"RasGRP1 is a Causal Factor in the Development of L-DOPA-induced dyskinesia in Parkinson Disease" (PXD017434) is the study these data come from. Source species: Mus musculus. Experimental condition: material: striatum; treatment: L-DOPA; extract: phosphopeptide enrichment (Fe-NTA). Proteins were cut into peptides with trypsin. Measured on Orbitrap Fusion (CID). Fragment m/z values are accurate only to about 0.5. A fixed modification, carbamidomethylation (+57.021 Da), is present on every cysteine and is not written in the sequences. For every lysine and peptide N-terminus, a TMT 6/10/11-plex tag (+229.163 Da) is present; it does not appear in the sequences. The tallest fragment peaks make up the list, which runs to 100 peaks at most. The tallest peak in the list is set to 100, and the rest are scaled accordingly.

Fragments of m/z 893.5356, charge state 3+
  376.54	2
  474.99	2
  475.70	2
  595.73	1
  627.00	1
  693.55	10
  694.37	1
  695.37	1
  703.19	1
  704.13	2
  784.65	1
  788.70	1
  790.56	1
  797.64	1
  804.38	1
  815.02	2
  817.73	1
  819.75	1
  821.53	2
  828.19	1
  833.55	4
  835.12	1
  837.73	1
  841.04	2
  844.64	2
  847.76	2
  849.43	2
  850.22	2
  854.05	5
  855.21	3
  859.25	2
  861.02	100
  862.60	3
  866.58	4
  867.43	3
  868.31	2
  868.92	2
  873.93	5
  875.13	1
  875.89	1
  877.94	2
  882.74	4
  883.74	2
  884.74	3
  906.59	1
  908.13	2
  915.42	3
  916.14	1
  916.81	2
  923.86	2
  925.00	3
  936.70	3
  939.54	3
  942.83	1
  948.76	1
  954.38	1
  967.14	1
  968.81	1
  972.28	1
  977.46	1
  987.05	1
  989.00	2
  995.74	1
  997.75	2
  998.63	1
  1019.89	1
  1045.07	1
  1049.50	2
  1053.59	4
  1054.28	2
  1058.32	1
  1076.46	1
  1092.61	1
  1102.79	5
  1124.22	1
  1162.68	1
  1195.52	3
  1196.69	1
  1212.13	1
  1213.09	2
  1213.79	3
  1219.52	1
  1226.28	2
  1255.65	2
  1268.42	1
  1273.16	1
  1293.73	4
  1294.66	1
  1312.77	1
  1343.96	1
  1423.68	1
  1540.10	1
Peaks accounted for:
* 693.55 = y8++
* 833.55 = b9-H3PO4++
* 849.43 = b3-H2O
* 861.02 = p-H3PO4+++
* 915.42 = y6
* 939.54 = b11-H3PO4++
* 997.75 = y14-H3PO4++
* 1053.59 = b13-H3PO4++
* 1102.79 = b13++
* 1293.73 = b7
* 1294.66 = b7 M+1
Putative IDs:
1. KLS[Phospho]LPTDLKPDLDVK (confidence 95%)
Modified residues: phosphorylation on S3
Formula: C108[13C]16H213N22[15N]4O35P
Theoretical neutral mass: 2677.5842 Da
Matched intensity: 49%
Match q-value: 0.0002
From protein: Syntaxin-binding protein 5 (Stxbp5, Q8K400)
Position in protein: 758-772
Taxon: Mus musculus
Precursor neutral mass: 2677.585 Da